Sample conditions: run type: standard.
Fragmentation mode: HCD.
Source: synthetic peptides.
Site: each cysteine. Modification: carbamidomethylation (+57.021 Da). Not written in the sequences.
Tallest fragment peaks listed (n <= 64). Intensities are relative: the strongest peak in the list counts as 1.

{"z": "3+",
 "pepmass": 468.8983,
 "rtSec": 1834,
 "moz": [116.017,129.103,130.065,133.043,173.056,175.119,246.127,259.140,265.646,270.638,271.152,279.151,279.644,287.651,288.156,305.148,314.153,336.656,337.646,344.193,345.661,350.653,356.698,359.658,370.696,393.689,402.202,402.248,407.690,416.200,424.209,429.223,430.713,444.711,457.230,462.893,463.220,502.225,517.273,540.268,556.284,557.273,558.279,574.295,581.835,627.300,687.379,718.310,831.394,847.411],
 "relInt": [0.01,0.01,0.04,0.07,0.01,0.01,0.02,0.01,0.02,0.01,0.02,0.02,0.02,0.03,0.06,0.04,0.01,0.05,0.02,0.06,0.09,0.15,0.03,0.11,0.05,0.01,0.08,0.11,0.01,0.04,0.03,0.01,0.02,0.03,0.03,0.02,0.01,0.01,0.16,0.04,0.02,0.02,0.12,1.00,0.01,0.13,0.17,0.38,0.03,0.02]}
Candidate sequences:
- NRWTCIGDLNR 0.99
PTMs: only the fixed ones; Molecular formula: C58H93N21O18S; Calculated monoisotopic mass: 1403.6728 Da; Error: +0.2 ppm; Cleavages seen: 8 of 10; Precursor neutral mass: 1403.673 Da; Order not shown by the fragments: N1-R2, L9-N10
What each peak is: 175.12 -> y1, 402.25 -> y3, 517.27 -> y4, 259.14 -> y4^2, 574.30 -> y5, 287.65 -> y5^2, 687.38 -> y6, 344.19 -> y6^2, 847.41 -> y7, 424.21 -> y7^2, 271.15 -> b2, 457.23 -> b3, 558.28 -> b4, 279.64 -> b4^2, 718.31 -> b5, 359.66 -> b5^2, 831.39 -> b6, 416.20 -> b6^2, 444.71 -> b7^2, 502.23 -> b8^2, 556.28 -> y5-H2O, 557.27 -> y5-NH3, 540.27 -> b4-H2O, 270.64 -> b4-H2O^2, 350.65 -> b5-H2O^2, 407.69 -> b6-NH3^2, 462.89 -> p-H2O^3, 463.22 -> p-NH3^3, 173.06 -> internal GD, 133.04 -> imm(C(cam))